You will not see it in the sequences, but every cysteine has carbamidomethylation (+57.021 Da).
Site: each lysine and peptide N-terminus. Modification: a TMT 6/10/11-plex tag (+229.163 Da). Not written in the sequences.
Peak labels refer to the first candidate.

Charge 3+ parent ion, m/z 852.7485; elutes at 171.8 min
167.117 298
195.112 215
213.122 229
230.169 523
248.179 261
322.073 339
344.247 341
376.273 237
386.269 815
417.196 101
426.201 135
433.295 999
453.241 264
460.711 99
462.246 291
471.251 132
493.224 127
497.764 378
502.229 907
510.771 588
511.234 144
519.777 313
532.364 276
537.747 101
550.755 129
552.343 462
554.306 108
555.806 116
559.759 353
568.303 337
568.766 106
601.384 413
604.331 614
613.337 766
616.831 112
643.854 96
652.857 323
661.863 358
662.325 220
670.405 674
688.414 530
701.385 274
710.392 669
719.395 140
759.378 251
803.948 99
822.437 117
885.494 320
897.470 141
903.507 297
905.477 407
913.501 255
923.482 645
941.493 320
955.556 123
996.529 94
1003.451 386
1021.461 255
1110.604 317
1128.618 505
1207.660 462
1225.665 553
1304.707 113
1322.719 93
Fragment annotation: y1 at 376.273 | y2 at 433.295 | y3 at 532.364 | y10^2 at 662.325 | y12^2 at 759.378 | b1 at 386.269 | b6^2 at 426.201 | b9^2 at 568.766 | y4-H3PO4 at 601.384 | y5-H3PO4 at 688.414 | y7-H3PO4 at 903.507 | y9-H3PO4 at 1128.618 | y10-H3PO4 at 1225.665 | y10-H3PO4^2 at 613.337 | y11-H3PO4 at 1322.719 | y11-H3PO4^2 at 661.863 | y12-H3PO4^2 at 710.392 | b3-H3PO4 at 552.343 | b6-H2O^2 at 417.196 | b7-H2O^2 at 460.711 | b8-H3PO4 at 941.493 | b8-H2O at 1021.461 | b8-H3PO4^2 at 471.251 | b8-H2O^2 at 511.234 | b9-H3PO4^2 at 519.777 | b9-H2O^2 at 559.759 | b10-H3PO4^2 at 568.303 | b11-H3PO4^2 at 616.831 | internal-PP-CO at 167.117 | internal-PP at 195.112 | cleaved tag at 230.169
Best match: RPS[+79.9663]GSGSTPPPPQSQSS[+79.9663]VGK - 0.40; RPSGS[+79.9663]GSTPPPPQSQSS[+79.9663]VGK - 0.35; RPSGSGST[+79.9663]PPPPQSQSS[+79.9663]VGK - 0.10
The doubt is over which residue is modified.
Protein: Importin subunit alpha (CHLRE_02g094350v5, A0A2K3E1G3)
Location: 134-153
Protein's organism: Chlamydomonas reinhardtii

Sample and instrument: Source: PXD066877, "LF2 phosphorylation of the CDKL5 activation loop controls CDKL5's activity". Sampled organism(s): Chlamydomonas reinhardtii. Recorded for this sample: method: TMT 6-plex, Q Exactive Plus. The digestion used trypsin. The peptide ions were fragmented by HCD.